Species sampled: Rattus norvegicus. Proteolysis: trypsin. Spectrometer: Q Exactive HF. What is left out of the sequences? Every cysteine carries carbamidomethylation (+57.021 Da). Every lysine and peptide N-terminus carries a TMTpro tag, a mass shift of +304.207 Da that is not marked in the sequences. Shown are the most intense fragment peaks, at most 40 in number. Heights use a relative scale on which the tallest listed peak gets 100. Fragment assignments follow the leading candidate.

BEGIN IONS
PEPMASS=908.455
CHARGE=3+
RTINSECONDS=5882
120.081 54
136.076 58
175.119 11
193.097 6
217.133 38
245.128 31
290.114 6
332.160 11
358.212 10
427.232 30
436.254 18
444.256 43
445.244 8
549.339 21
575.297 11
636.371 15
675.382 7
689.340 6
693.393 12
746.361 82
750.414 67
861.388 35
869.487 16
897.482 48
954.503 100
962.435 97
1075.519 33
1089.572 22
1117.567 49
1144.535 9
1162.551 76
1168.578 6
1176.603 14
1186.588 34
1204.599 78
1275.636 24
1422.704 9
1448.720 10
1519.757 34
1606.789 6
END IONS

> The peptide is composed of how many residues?
It contains 23 residues.

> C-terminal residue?
That is arginine (R).

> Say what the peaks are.
175.119 is y1 +R, 444.256 is y4 +PAT, 575.297 is y5 +M, 689.340 is y6 +N, 746.361 is y7 +G, 861.388 is y8 +D, 962.435 is y9 +T, 1075.519 is y10 +I, 1162.551 is y11 +S, 1275.636 is y12 +L, 1422.704 is y13 +F, 1519.757 is y14 +P, 1606.789 is y15 +S, 436.254 is b1 +M, 549.339 is b2 +L, 636.371 is b3 +S, 693.393 is b4 +G, 750.414 is b5 +G, 897.482 is b6 +F, 954.503 is b7 +G, 1117.567 is b8 +Y, 1204.599 is b9 +S, 1448.720 is b11 +PF, 427.232 is y4-17, 675.382 is b4-18, 1186.588 is b9-18, 869.487 is a6, 1089.572 is a8, 1176.603 is a9, 217.133 is internal-PF-28, 245.128 is internal-PF, 332.160 is internal-SPF, 358.212 is internal-PFL, 445.244 is internal-SPFL, 120.081 is immonium F, 136.076 is immonium Y

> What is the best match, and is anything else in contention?
1. MLSGGFGYSPFLSITDGNMPATR - 0.99

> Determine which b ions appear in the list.
b1, b2, b3, b4, b5, b6, b7, b8, b9 and b11.

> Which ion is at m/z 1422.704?
You are looking at y13 at m/z 1422.704, which corresponds to the last 13 residues (FLSITDGNMPATR), charge 1+.

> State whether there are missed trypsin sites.
Zero missed sites.

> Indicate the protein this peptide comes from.
Myeloid leukemia factor 2 (Mlf2, A0ABK0LWT5), residues 95 to 117.